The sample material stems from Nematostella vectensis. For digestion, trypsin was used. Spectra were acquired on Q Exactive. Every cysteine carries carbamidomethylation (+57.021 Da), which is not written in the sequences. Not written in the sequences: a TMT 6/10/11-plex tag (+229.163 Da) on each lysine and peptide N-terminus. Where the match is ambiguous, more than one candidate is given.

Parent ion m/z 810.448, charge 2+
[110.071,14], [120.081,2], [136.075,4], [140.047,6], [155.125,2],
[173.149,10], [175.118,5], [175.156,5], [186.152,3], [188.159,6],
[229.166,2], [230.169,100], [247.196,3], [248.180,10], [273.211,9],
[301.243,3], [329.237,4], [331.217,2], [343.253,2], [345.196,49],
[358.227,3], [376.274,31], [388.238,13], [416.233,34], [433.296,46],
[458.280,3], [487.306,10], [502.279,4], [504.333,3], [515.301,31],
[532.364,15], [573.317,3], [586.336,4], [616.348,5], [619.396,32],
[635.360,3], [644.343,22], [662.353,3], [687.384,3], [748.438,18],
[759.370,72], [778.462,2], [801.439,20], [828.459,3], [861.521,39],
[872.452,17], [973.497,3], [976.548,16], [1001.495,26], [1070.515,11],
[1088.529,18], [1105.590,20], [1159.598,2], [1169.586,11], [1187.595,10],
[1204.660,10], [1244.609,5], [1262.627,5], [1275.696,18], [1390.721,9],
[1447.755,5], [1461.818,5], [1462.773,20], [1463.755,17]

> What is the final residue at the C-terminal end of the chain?
Lysine [K].

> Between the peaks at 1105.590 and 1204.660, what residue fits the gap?
The difference is 99.070, which corresponds to valine (V), residue mass 99.068.

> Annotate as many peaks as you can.
* 376.27 = y1
* 433.30 = y2
* 532.36 = y3
* 619.40 = y4
* 748.44 = y5
* 861.52 = y6
* 976.55 = y7
* 1105.59 = y8
* 1204.66 = y9
* 1275.70 = y10
* 345.20 = b1
* 416.23 = b2
* 515.30 = b3
* 644.34 = b4
* 759.37 = b5
* 872.45 = b6
* 1001.50 = b7
* 1088.53 = b8
* 1187.60 = b9
* 1244.61 = b10
* 1070.52 = b8-H2O
* 1169.59 = b9-H2O
* 388.24 = a2
* 487.31 = a3
* 616.35 = a4
* 973.50 = a7
* 1159.60 = a9
* 801.44 = precursor-H2O++
* 230.17 = whole tag

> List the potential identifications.
DAVEDLESVGK (almost certain)

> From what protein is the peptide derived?
Dermcidin (DCD, P81605, Homo sapiens), residues 86 to 96.

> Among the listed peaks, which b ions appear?
b1, b2, b3, b4, b5, b6, b7, b8, b9 and b10.